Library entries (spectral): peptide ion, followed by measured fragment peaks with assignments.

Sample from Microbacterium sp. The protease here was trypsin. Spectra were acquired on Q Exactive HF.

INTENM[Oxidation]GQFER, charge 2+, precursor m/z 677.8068
175.119 <292> [y1]
213.806 <235>
228.133 <999> [b2]
304.162 <204> [y2]
451.235 <246> [y3]
636.313 <663> [y5]
833.392 <876> [y7-CH4SO]
897.385 <839> [y7]
962.437 <279> [y8-CH4SO]
1063.486 <643>
1127.459 <403> [y9]
Probability: 99%

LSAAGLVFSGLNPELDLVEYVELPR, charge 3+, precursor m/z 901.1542
185.165 <63>
227.102 <220> [PE internal]
246.092 <72>
254.149 <76> [b3-H2O]
272.172 <403> [y2]
385.255 <297> [y3]
400.219 <78> [b5]
455.216 <562> [PELD internal]
481.275 <88>
513.298 <90> [b6]
514.301 <291> [y4]
612.366 <100> [b7]
613.365 <243> [y5]
760.376 <235>
776.430 <354> [y6]
905.473 <999> [y7]
1004.542 <588> [y8]
1117.630 <100> [y9]
1118.544 <90>
1130.621 <120> [b12]
1232.658 <250> [y10]
1345.744 <118> [y11]
1571.806 <107> [y13]
Probability: 99%